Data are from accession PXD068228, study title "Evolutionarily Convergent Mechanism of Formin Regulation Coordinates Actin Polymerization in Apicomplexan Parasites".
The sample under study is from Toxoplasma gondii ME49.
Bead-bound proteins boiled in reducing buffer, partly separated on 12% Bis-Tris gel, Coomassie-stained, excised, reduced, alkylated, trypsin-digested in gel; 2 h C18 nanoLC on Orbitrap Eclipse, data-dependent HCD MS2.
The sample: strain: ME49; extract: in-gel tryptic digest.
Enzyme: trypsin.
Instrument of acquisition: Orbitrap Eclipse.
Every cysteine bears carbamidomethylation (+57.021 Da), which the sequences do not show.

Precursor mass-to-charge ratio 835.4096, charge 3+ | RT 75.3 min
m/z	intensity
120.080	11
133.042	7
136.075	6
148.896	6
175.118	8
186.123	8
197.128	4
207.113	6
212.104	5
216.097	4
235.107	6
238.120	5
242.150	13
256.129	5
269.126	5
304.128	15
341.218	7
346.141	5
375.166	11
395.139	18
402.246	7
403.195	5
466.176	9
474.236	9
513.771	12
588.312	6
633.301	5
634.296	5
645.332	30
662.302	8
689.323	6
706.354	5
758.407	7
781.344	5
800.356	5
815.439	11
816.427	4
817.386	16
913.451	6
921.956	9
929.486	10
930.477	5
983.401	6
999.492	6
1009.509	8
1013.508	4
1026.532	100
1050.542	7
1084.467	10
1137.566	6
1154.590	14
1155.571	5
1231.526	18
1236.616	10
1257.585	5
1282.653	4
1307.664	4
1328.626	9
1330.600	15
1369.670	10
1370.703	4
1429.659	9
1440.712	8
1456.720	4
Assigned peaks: y1 +R 175.118; y4 +AGV 402.246; y6 +GE 588.312; y7 +G 645.332; y8 +L 758.407; y9 +G 815.439; y10 +N 929.486; y11 +P 1026.532; y11(2+) 513.771; y12 +Q 1154.590; y13 +Q 1282.653; y14 +S 1369.670; y15 +A 1440.712; y19(2+) 921.956; b2 +AY 235.107; b3 +C 395.139; b4 +A 466.176; b6 +PV 662.302; y11-17 1009.509; y12-17 1137.566; y19-17(2+) 913.451; a2 207.113; internal PV 197.128; internal PN 212.104; internal SQ 216.097; internal PSA-18 238.120; internal PSA 256.129; internal PNG 269.126; internal PSAF 403.195; internal PSAFA 474.236; Imm-F 120.080; Imm-C(cam) 133.042; Imm-Y 136.075
Ranked matches:
* AYCAPVPSAFASQQPNGLGGEAGVR (90%)
Modifications: only the fixed ones; Chemical formula: C108H166N32O35S; Calculated monoisotopic mass: 2503.1914 Da; Explained intensity: 61%; Bonds covered: 16 of 24; Protein: Uncharacterized protein (TGME49_211060, A0A125YZK0); Location: 9-33; Measured neutral mass: 2503.207 Da